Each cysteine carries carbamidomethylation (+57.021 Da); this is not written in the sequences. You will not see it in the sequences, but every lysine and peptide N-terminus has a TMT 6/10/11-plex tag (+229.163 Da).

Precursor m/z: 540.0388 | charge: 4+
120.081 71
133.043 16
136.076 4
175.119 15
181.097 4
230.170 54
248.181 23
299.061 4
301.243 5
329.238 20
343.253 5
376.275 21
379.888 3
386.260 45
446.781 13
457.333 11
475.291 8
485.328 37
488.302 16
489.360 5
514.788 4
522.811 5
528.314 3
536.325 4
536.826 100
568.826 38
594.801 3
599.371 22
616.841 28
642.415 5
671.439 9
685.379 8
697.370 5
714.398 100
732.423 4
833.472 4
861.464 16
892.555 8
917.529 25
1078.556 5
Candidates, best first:
#1 VGVNDFCPM(ox)GFGVKR (very strong)
Modifications: oxidation on M9; Monoisotopic mass: 2156.1276 Da; Mass error: -0.7 ppm; Backbone bonds with an ion: 9 of 14; Protein: Biglycan (BGN, P21810); Observed mass: 2156.126 Da
What each peak is: 120.081 (imm(F)); 133.043 (imm(C(cam))); 175.119 (y1); 230.170 (whole tag); 301.243 (a1); 329.238 (b1); 386.260 (b2); 446.781 (y6++); 457.333 (a3); 485.328 (b3); 536.826 (y8-CH4SO++); 568.826 (y8++); 599.371 (b4); 671.439 (y4-NH3); 697.370 (b5-NH3); 714.398 (b5); 833.472 (a6); 861.464 (b6); 892.555 (y6)

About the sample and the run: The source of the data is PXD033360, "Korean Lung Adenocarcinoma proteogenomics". In terms of species, the sample is from Homo sapiens. Experimental condition: material: lung tissue; clinical group: never-smoker lung adenocarcinoma without EGFR or ALK alteration; extract: tryptic peptides, high-pH reversed-phase fraction, global proteome; fraction: 16. Digestion enzyme: trypsin. The instrument in this experiment was Q Exactive; ions were fragmented by HCD.